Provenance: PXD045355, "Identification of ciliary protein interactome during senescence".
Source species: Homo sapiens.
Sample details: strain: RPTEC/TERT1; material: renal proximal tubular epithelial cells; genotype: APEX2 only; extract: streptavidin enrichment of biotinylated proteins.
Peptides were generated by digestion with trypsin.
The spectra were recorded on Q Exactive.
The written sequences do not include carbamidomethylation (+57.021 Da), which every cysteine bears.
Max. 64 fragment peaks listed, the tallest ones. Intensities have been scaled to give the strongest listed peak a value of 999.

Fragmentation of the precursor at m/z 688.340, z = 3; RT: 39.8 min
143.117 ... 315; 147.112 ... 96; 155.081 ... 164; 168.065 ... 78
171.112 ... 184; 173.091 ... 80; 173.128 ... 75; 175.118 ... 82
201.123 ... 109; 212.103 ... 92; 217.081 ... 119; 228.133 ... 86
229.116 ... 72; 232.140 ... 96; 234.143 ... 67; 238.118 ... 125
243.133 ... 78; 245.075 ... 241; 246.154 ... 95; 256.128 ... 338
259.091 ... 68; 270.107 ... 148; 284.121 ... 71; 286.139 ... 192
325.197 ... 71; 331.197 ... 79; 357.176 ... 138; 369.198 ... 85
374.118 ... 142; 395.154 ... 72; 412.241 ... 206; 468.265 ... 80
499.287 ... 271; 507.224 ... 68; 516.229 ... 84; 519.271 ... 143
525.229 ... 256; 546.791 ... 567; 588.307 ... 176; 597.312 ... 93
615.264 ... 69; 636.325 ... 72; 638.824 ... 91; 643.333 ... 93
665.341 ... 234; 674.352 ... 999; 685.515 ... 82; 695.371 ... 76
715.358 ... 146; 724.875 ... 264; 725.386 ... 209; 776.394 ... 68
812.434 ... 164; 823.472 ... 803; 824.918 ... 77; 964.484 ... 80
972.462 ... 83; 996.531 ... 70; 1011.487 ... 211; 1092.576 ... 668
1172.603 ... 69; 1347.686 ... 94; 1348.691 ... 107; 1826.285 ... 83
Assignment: GLDEEATPGTPGDPARPPASK
Match confidence: 99%
PTMs: none
Molecular formula: C87H139N25O33
Share of listed intensity explained: 73%
Bond coverage: 11 of 20
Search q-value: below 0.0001
Source protein: Cytoplasmic tRNA 2-thiolation protein 1 (CTU1, Q7Z7A3)
Location: 323-343
Neutral mass: 2061.998 Da
Peak assignments:
143.117 a2
147.112 y1
155.081 PG internal
171.112 b2
173.091 AT internal
201.123 LD-CO internal
217.081 DE-CO internal
229.116 LD internal
234.143 y2
238.118 TPG-H2O internal
245.075 DE internal
256.128 TPG internal
259.091 EE internal
270.107 PGD internal
284.121 DPA internal
286.139 b3
325.197 PAR internal
357.176 TPGT internal
374.118 DEE internal
412.241 y8++
499.287 y5
525.229 PGTPGD internal
546.791 y11++
588.307 y12-H2O++
597.312 y12++
615.264 b6
665.341 y14-H2O++
674.352 y14++
724.875 y15++
823.472 y8
824.918 y17++
1092.576 y11
1347.686 y14
1348.691 y14 isotope